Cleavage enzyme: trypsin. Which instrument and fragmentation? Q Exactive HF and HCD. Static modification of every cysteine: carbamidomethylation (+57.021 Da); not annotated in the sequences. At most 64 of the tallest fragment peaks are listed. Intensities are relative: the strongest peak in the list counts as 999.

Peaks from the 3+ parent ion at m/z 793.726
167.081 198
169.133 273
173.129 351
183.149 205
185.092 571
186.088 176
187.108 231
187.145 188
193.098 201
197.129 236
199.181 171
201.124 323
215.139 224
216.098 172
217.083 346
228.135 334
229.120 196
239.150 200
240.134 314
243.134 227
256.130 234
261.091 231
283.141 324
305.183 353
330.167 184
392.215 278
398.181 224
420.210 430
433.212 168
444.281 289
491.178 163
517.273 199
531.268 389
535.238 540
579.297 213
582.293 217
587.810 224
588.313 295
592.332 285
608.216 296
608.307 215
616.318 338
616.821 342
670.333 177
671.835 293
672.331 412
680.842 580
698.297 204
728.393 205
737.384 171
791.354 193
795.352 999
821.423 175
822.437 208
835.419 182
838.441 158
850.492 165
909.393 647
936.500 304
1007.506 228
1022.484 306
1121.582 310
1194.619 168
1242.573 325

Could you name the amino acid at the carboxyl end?
Residue: lysine (K).

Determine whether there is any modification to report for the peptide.
Reportable modification: yes; deamidation on N17.

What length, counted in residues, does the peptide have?
It has 21 residues.

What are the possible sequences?
QKPGQGLEWIGYINPYN(deam)DGTK
Probability correct: 99%
Runners-up: -

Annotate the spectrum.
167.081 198 ?
169.133 273 ?
173.129 351 ?
183.149 205 ?
185.092 571 ?
186.088 176 ?
187.108 231 ?
187.145 188 ?
193.098 201 ?
197.129 236 ?
199.181 171 ?
201.124 323 ?
215.139 224 ?
216.098 172 ?
217.083 346 ?
228.135 334 ?
229.120 196 ?
239.150 200 b2-H2O
240.134 314 b2-NH3
243.134 227 ?
256.130 234 ?
261.091 231 ?
283.141 324 internal-PGQ
305.183 353 y3
330.167 184 ?
392.215 278 ?
398.181 224 y7^2
420.210 430 y4
433.212 168 ?
444.281 289 ?
491.178 163 internal-PYN(deam)D
517.273 199 ?
531.268 389 ?
535.238 540 y5
579.297 213 b6-NH3
582.293 217 internal-PGQGLE
587.810 224 ?
588.313 295 ?
592.332 285 ?
608.216 296 ?
608.307 215 ?
616.318 338 ?
616.821 342 ?
670.333 177 b12-H2O^2
671.835 293 ?
672.331 412 ?
680.842 580 ?
698.297 204 y6
728.393 205 ?
737.384 171 ?
791.354 193 ?
795.352 999 y7
821.423 175 b8-NH3
822.437 208 ?
835.419 182 ?
838.441 158 b8
850.492 165 ?
909.393 647 y8
936.500 304 ?
1007.506 228 b9-NH3
1022.484 306 y9
1121.582 310 ?
1194.619 168 b11
1242.573 325 y11

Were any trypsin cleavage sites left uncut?
None.

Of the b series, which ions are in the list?
b8 and b11.

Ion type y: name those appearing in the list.
y3, y4, y5, y6, y7, y8, y9 and y11.

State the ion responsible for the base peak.
m/z 795.352 corresponds to y7, i.e. the last 7 residues (PYNDGTK), charge 1+.